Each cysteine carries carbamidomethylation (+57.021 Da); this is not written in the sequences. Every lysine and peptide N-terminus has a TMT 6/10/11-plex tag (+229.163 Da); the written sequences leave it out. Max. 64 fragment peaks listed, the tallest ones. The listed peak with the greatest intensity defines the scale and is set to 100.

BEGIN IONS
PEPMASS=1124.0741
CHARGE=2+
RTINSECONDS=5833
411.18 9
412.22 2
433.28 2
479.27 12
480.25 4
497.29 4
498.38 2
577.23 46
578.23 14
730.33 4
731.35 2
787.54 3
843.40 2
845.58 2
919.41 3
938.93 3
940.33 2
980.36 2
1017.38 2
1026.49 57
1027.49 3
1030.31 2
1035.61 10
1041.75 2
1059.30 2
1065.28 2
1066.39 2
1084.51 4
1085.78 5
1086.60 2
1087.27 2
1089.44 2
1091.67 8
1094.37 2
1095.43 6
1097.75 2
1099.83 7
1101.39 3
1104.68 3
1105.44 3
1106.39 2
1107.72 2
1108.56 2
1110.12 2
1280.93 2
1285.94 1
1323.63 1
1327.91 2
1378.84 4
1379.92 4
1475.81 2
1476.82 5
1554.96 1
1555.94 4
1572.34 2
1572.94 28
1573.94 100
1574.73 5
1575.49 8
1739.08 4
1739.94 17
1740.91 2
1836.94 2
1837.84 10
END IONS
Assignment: T[+79.9663]PS[+79.9663]PPPPIPEDIALGK [almost certain]
Mods: phosphorylation on T1 and phosphorylation on S3
Formula: C91[13C]8H163N19[15N]2O33P2
Theoretical neutral mass: 2246.1406 Da
Error: -3.1 ppm
Bond coverage: 6 of 15
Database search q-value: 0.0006
Measured neutral mass: 2246.134 Da
Matched peaks: 577.23 (b3-H3PO4), 1572.94 (y13), 1739.94 (y14), 578.23 (b3-H3PO4+i), 1035.61 (a7), 411.18 (b1), 1379.92 (y11+i), 1378.84 (y11), 1555.94 (y13-NH3), 1739.08 (y15-H3PO4), 1836.94 (y15), 845.58 (y6), 412.22 (b1+i), 433.28 (y2), 1740.91 (y14+i), 1554.96 (y13-H2O)

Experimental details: The sample derives from Homo sapiens. Recorded for this sample: strain: HEK293T; material: cells; extract: phosphopeptide enrichment (Fe-NTA); fraction: 4. The digestion used trypsin. Data were collected with CID fragmentation on Orbitrap Fusion Lumos. Fragment m/z values are accurate only to about 0.5.